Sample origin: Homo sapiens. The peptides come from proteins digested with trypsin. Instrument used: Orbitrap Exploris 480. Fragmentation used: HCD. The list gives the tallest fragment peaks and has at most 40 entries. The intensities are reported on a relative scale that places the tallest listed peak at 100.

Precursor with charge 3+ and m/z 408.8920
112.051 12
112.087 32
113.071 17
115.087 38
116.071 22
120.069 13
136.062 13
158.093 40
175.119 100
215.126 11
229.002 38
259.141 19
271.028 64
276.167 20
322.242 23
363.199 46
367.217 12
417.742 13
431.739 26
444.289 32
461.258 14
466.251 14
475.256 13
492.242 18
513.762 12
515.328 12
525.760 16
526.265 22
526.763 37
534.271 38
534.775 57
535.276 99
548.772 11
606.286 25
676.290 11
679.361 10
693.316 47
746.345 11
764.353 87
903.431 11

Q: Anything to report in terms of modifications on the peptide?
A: Yes. Reportable: a TMTpro tag on the N-terminus.

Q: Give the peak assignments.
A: 175.119 (y1 +R); 276.167 (y2 +T); 363.199 (y3 +S); 492.242 (y4 +E); 606.286 (y5 +N); 693.316 (y6 +S); 764.353 (y7 +A); 367.217 (b4++); 431.739 (b5++ +E); 475.256 (b6++ +S); 158.093 (y1-NH3); 259.141 (y2-NH3); 676.290 (y6-NH3); 746.345 (y7-H2O); 515.328 (b2-NH3); 466.251 (b6-H2O++); 112.087 (immonium R-NH3)

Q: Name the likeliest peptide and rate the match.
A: [TMTpro]-RASNESTR
Probability: 99%